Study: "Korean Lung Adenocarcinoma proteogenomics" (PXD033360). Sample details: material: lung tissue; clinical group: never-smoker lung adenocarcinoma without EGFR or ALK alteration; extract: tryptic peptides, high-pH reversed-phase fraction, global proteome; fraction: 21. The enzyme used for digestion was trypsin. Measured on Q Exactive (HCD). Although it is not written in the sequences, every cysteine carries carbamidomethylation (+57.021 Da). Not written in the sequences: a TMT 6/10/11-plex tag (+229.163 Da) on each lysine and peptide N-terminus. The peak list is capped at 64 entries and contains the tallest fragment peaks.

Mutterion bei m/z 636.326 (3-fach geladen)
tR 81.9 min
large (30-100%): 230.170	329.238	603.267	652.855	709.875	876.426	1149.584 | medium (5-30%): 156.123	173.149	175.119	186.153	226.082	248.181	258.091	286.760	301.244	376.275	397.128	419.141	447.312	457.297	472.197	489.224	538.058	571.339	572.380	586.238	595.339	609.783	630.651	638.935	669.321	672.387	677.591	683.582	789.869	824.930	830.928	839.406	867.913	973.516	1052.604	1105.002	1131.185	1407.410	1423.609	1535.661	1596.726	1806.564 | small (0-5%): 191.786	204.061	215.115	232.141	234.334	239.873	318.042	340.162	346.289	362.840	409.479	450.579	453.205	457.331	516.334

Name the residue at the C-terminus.
Arginine (R)

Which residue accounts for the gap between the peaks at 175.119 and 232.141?
The observed gap, 57.022, agrees with the residue mass of glycine (G), 57.021.

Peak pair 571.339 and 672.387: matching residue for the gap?
gap=101.048; residue=threonine (T); residue mass=101.048

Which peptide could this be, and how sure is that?
VQNTCKDNPCGR [firm, 99%]

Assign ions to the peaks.
230.170 whole tag, 603.267 y(5)+, 652.855 b(7)++, 709.875 b(8)++, 329.238 b(1)+, 301.244 a(1)+, 457.297 b(2)+, 489.224 y(4)+, 175.119 y(1)+, 472.197 y(4)-NH3+, 258.091 int(PC), 586.238 y(5)-NH3+, 789.869 y(11)++, 571.339 b(3)+, 595.339 b(6)++, 609.783 y(8)-NH3++, 672.387 b(4)+, 630.651 precursor-NH3+++, 215.115 y(2)-NH3+, 232.141 y(2)+